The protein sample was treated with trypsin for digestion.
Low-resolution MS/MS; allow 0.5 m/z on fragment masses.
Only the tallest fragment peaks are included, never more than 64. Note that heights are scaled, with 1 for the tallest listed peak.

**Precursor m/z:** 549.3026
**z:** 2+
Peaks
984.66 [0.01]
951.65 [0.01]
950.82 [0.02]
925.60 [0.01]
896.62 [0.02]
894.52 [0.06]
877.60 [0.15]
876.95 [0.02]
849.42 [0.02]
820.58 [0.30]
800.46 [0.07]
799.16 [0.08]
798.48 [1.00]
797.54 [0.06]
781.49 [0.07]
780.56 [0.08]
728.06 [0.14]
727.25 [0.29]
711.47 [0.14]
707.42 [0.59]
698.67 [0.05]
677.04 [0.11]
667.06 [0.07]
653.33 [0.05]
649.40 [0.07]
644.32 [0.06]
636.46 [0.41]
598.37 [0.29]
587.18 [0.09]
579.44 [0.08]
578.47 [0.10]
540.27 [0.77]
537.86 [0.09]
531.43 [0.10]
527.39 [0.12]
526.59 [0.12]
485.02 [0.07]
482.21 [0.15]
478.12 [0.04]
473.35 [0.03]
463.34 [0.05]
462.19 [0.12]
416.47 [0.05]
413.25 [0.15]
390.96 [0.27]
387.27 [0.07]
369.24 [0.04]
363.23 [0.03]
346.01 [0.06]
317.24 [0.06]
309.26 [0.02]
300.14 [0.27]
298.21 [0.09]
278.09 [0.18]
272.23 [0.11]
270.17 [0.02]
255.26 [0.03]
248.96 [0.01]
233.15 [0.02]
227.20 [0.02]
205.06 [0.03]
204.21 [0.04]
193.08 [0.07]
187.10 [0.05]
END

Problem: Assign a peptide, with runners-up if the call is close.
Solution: [Carbamidomethyl]-YGLAGYVIGK (85%)

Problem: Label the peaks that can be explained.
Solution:
mz,ion
540.27,prec-18(2+)
707.42,y7
636.46,y6
820.58,y8
300.14,y3-17
390.96,b3
278.09,b2
877.60,y9
462.19,b4
193.08,a1
894.52,b8
317.24,y3
187.10,y2-17
463.34,b4+i
416.47,y4
204.21,y2
363.23,a3

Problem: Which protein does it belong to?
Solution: Putative aldehyde dehydrogenase (SAV2122, Q99SD6), residues 405 to 414.